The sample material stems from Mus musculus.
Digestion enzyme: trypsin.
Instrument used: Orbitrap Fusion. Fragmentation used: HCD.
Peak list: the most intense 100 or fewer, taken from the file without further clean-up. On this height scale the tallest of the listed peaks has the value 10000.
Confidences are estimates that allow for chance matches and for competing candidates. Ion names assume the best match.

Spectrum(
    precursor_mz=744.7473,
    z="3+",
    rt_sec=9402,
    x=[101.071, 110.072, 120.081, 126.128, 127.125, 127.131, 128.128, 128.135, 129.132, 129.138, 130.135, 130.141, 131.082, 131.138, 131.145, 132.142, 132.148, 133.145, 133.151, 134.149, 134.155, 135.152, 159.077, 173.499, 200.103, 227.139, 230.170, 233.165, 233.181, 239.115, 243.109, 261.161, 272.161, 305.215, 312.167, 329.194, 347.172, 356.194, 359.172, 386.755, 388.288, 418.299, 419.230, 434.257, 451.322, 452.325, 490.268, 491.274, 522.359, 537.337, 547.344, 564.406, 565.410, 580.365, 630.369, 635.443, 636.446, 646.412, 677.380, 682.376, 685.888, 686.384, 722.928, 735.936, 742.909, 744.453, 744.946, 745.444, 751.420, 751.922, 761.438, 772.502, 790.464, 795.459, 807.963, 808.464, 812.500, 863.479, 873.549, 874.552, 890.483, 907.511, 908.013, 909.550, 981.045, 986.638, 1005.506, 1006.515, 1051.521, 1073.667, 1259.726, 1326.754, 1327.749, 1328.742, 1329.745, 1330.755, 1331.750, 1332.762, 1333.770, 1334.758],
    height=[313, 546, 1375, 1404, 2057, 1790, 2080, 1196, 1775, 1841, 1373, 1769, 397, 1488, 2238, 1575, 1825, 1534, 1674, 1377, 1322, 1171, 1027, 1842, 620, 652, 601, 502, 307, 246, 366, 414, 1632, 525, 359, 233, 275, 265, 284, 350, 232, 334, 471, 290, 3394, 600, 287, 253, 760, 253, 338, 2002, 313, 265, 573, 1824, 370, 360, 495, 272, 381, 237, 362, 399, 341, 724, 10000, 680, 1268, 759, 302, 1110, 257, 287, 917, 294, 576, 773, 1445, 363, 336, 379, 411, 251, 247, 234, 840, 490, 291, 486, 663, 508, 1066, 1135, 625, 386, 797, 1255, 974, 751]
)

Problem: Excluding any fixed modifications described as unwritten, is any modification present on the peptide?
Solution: Yes - a TMTpro tag on K18.

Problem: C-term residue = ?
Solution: Lysine, written K.

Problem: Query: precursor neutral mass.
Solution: (m/z − 1.00728) × 3 = 2231.220 Da.

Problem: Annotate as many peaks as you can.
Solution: {"451.322": "y(1)", "131.145": "reporter", "128.128": "reporter", "127.125": "reporter", "564.406": "y(2)", "129.138": "reporter", "132.148": "reporter", "635.443": "y(3)", "127.131": "reporter", "129.132": "reporter", "130.141": "reporter", "133.151": "reporter", "272.161": "b(3)", "132.142": "reporter", "133.145": "reporter", "131.138": "reporter", "873.549": "y(5)", "126.128": "reporter", "134.149": "reporter", "120.081": "imm(F)", "130.135": "reporter", "134.155": "reporter", "751.420": "y(11)++", "128.135": "reporter", "135.152": "reporter", "772.502": "y(4)", "159.077": "b(2)", "807.963": "y(12)++", "863.479": "y(13)-NH3++", "751.922": "y(11)++ M+1", "1259.726": "y(9)", "200.103": "int AQ", "452.325": "y(1) M+1", "630.369": "y(9)++", "110.072": "imm(H)", "305.215": "cleaved tag", "233.165": "int LF-CO", "1073.667": "y(7)", "419.230": "b(4)", "261.161": "int LF", "908.013": "y(14)++ M+1", "685.888": "y(10)-NH3++", "907.511": "y(14)++", "636.446": "y(3) M+1", "243.109": "int NQ", "874.552": "y(5) M+1", "386.755": "y(4)++", "742.909": "y(11)-NH3++", "565.410": "y(2) M+1", "101.071": "imm(Q)", "808.464": "y(12)++ M+1", "490.268": "b(5)", "347.172": "int FAQ", "356.194": "int QIN", "537.337": "y(7)++", "981.045": "y(15)++", "239.115": "int TH", "686.384": "y(10)-NH3++ M+1", "986.638": "y(6)"}

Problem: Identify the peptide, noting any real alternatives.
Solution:
#1 SALFAQINQGESITHALK(+304.21)	99%

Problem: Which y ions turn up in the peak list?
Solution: y1, y2, y3, y4, y5, y6, y7, y9, y11, y12, y14 and y15.

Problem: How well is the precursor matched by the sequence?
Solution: Theoretical m/z 744.7484; mass error -1.5 ppm.